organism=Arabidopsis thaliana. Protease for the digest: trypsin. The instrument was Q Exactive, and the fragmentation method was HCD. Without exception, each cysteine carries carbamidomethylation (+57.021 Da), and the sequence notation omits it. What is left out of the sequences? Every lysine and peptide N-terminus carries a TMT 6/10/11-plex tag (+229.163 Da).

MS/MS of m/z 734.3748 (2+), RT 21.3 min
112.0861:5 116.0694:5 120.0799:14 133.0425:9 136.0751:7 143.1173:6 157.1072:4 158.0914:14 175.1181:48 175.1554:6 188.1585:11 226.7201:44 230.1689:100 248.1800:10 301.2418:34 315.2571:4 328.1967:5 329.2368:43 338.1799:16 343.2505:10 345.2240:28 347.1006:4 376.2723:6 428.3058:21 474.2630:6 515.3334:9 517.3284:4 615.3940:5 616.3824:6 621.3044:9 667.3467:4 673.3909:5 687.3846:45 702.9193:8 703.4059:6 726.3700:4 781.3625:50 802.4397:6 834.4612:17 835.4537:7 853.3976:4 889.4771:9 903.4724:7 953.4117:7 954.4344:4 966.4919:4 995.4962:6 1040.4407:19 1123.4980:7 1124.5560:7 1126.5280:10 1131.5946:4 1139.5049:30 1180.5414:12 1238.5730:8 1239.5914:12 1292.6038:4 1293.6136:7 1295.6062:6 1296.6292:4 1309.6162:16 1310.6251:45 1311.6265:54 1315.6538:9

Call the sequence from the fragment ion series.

Charge 2+ and m/z 734.3748 put the neutral mass of the precursor at 1466.735 Da.

y series (read from the C-terminus; start 19.018, water plus a proton):
y1 175.1181: +156.1003 = R
y3 345.2240: +170.1059 = a gap that fits A + V, or G + L/I (order open)
y4 474.2630: +129.0390 = E
y6 781.3625: +307.0995 = a gap that fits C(+57.02) + F (order open)
y8 953.4117: +172.0492 = a gap that fits D + G (order open)
y9 1040.4407: +87.0290 = S
y10 1139.5049: +99.0642 = V
How far from the last y ion to MH+? 328.24 = V with the terminal +229.16

b series, read from the N-terminus, starting from a proton (1.007):
b1 329.2368: +328.2295 = V with the terminal +229.16
b2 428.3058: +99.0690 = V
b3 515.3334: +87.0276 = S
b5 687.3846: +172.0512 = a gap that fits D + G (order open)
b6 834.4612: +147.0766 = F
b? 1180.5414: +346.0802 = unidentified residues
b? 1293.6136: +113.0722 = L/I
From: last b ion; to: whole peptide (MH+ - H2O); difference: 156.12 = R

Between the cleavages of b 834.4612 and y 474.2630, by the precursor mass: 160.03 = C(+57.02)
Between the cleavages of b 1180.5414 and y 345.2240, by the precursor mass: 57.02 = G

Sequence with mass gaps: VVS{172.0512}FCEGLR. Any L could be I.

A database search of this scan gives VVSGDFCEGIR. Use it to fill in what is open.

172.0512 = GD (calculated 172.048)
The whole peptide comes to 1466.739 Da, against 1466.735 measured.

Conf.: 0.99
What each peak is:
- imm R-NH3, 112.0861
- imm F, 120.0799
- imm C(cam), 133.0425
- y1-H2O, 157.1072
- y1-NH3, 158.0914
- y1, 175.1181
- intact tag, 230.1689
- a1, 301.2418
- y3-NH3, 328.1967
- b1, 329.2368
- y3, 345.2240
- int. CEG, 347.1006
- b2, 428.3058
- y4, 474.2630
- b3, 515.3334
- b5, 687.3846
- y6, 781.3625
- b6, 834.4612
- b6 13C, 835.4537
- y8, 953.4117
- y9, 1040.4407
- y10, 1139.5049
- b9, 1180.5414
- b10, 1293.6136
Apparently also in the isolation window: LSSVGESIEYR/2 at m/z 734.89, with y2 338.1799, b4 616.3824, y5 667.3467, b6 802.4397, y7 853.3976, b7 889.4771, y10 1126.5280, b9 1131.5946